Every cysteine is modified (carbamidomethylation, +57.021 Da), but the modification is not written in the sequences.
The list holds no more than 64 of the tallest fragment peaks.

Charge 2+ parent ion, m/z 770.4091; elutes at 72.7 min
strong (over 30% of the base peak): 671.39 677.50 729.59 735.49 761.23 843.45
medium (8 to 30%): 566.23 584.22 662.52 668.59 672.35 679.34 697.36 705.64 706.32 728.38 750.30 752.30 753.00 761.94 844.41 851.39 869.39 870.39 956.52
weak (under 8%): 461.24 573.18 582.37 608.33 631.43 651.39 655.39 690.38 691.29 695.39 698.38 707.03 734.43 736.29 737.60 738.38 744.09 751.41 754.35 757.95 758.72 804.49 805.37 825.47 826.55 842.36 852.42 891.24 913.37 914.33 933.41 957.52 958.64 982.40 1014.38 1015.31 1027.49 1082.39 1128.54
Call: DAPQTAIATPLGQTR
Confidence in the match: 0.99
Mods: none
Monoisotopic mass: 1538.8053 Da
Mass error: -1.1 ppm
Cleavages seen: 7 of 14
Residues whose order the peaks leave open: D1-A2, P3-Q4, A8-T9, P10-L11, G12-R15
Peak labels: 461.24 y4 | 566.23 b6-H2O | 584.22 b6 | 668.59 y13-H2O^2+ | 671.39 y6 | 672.35 y6 isotope | 677.50 y13^2+ | 679.34 b7-H2O | 697.36 b7 | 698.38 b7 isotope | 750.30 b8-H2O | 754.35 y7-H2O | 761.23 precursor-H2O^2+ | 825.47 y8-H2O | 843.45 y8 | 844.41 y8 isotope | 851.39 b9-H2O | 869.39 b9 | 870.39 b9 isotope | 956.52 y9 | 957.52 y9 isotope | 1027.49 y10 | 1128.54 y11

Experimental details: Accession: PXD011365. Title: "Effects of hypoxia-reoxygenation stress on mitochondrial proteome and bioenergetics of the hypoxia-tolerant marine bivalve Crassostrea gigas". The material is from Magallana gigas. Recorded for this sample: material: gill mitochondria; extract: phosphoprotein-enriched mitochondrial proteins. Peptides were generated by digestion with trypsin. Which fragmentation method? CID. Fragments were measured at unit resolution, so match them within 0.5 m/z.